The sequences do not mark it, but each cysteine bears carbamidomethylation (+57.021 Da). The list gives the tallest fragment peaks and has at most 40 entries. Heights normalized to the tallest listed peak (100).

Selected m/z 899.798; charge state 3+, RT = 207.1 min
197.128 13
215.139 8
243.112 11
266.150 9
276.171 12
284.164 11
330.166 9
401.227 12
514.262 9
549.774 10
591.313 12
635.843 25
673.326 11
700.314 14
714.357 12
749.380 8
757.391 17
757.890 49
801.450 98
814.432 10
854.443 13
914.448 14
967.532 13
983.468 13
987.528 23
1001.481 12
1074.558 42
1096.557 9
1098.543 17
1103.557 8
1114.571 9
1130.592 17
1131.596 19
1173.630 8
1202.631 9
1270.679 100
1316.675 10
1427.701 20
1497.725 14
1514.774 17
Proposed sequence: ITDPGSETLSIQNAPVSWPISSLER (confident, 99%)
Molecular formula: C118H189N31O41 | Monoisotopic mass: 2696.3657 Da | Intensity explained: 59% | Measured neutral mass: 2696.372 Da
Peak annotations: b2-18 (197.13), b2 (215.14), b3 (330.17), y7^2+ (401.23), y5 (591.31), y11^2+ (635.84), b7 (700.31), y7 (801.45), b9 (914.45), b10-18 (983.47), y8 (987.53), b10 (1001.48), y9 (1074.56), b11-18 (1096.56), b11 (1114.57), y10 (1173.63), y11 (1270.68), b14 (1427.70)

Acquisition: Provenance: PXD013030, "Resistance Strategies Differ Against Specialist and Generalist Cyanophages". Sample details: organism: Synechococcus; treatment: cyanophage infection. Proteolytic enzyme: trypsin. Peptides were fragmented with HCD and the spectra were recorded on Q Exactive.